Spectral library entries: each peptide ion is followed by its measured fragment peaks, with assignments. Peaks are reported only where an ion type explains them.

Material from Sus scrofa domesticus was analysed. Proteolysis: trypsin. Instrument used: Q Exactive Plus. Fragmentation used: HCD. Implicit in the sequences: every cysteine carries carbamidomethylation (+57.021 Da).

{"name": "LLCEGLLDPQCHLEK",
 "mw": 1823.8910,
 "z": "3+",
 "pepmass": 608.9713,
 "mass_to_charge": [110.071, 129.102, 130.086, 133.043, 143.118, 147.113, 171.113, 187.071, 199.180, 226.119, 227.175, 229.118, 258.144, 262.085, 274.122, 276.155, 290.080, 300.155, 347.101, 387.206, 389.240, 456.223, 460.185, 523.206, 526.296, 573.268, 636.289, 655.328, 686.330, 765.332, 799.866, 814.385, 893.425, 911.438, 1026.463, 1139.549, 1252.630, 1309.643],
 "h": [7.2, 11.0, 5.3, 31.0, 12.5, 13.1, 13.0, 7.2, 87.7, 7.5, 21.3, 9.1, 8.4, 18.0, 6.6, 7.3, 26.2, 7.2, 51.5, 10.5, 4.8, 47.9, 20.3, 7.0, 12.0, 10.3, 5.9, 8.6, 12.0, 12.9, 9.6, 6.1, 4.9, 100.0, 32.1, 19.4, 4.7, 10.1],
 "annotation": ["Imm-H", "y1-H2O", "y1-NH3", "Imm-C(cam)", "int GL-CO", "y1", "int GL", "int EG", "a2", "int PQ", "b2", "int LD", "y2-H2O", "int CE-CO", "int LC", "y2", "int CE", "int EGL", "int CEG", "b3", "y3", "y7++", "int LCEG", "int PQCH", "y4", "b5", "int PQCHL", "y11++", "y5", "int PQCHLE", "y13++", "y6", "y7-H2O", "y7", "y8", "y9", "y10", "y11"]}
Match confidence: very strong, 99%

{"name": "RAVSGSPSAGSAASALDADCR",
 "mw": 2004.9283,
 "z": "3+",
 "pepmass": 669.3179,
 "mass_to_charge": [159.076, 175.119, 185.128, 327.213, 335.149, 362.689, 398.208, 426.718, 435.725, 450.176, 470.235, 471.221, 479.239, 505.754, 514.757, 521.212, 540.288, 550.276, 558.298, 584.787, 620.302, 636.239, 724.371, 742.382, 749.322, 813.423, 820.357, 870.439, 889.378, 907.391, 939.462, 957.467, 978.428, 1028.506, 1049.466, 1099.552],
 "h": [16.1, 12.5, 9.0, 11.8, 84.5, 12.4, 14.4, 9.0, 28.8, 11.5, 50.7, 9.2, 23.8, 62.9, 10.8, 40.5, 17.5, 16.6, 79.2, 19.0, 10.3, 85.7, 22.4, 15.9, 78.8, 29.1, 38.3, 28.9, 9.4, 100.0, 30.5, 18.4, 57.2, 21.9, 16.3, 9.1],
 "annotation": ["int SA", "y1", "int AL", "b3", "y2", "b8-H2O++", "b9-H2O++", "b10-H2O++", "b10++", "y3", "b11-H2O++", "int PSAGSA", "b11++", "b12-H2O++", "b12++", "y4", "b6-H2O", "b13++", "b6", "b14-H2O++", "b15-H2O++", "y5", "b8-H2O", "b8", "y6", "b9", "y7", "b10", "y8-H2O", "y8", "b11-H2O", "b11", "y9", "b12", "y10", "b13"]}
Match confidence: very strong, 99%

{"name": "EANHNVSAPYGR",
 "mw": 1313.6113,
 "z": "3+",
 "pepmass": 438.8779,
 "mass_to_charge": [102.055, 110.072, 131.082, 136.076, 141.102, 158.093, 159.077, 169.097, 173.092, 175.119, 183.077, 201.087, 215.114, 232.141, 233.129, 246.632, 252.110, 261.123, 318.145, 367.665, 378.177, 395.204, 424.193, 432.225, 434.178, 452.189, 474.246, 475.228, 492.257, 548.221, 563.294, 566.232, 637.308, 647.290, 650.326, 665.300, 734.320, 752.333, 805.356, 863.434],
 "h": [5.3, 6.1, 2.8, 5.6, 2.5, 2.1, 2.4, 4.3, 3.4, 12.5, 2.7, 1.8, 2.0, 11.8, 8.6, 53.2, 4.9, 5.6, 2.6, 8.2, 4.0, 37.9, 1.9, 2.9, 6.9, 1.8, 4.6, 6.9, 100.0, 34.9, 23.5, 7.7, 1.8, 11.0, 19.5, 6.1, 10.4, 3.7, 2.4, 2.3],
 "annotation": ["a1", "Imm-H", "int SA-CO", "Imm-Y", "int AP-CO", "y1-NH3", "int SA", "int AP", "a2", "y1", "b2-H2O", "b2", "y2-NH3", "y2", "int PY-CO", "y4++", "int NH", "int PY", "int PYG", "b7-H2O++", "y3-NH3", "y3", "a4", "y8++", "b4-H2O", "b4", "y4-H2O", "y4-NH3", "y4", "b5-H2O", "y5", "b5", "a6", "b6-H2O", "y6", "b6", "b7-H2O", "b7", "b8-H2O", "y8"]}
Match confidence: very strong, 99%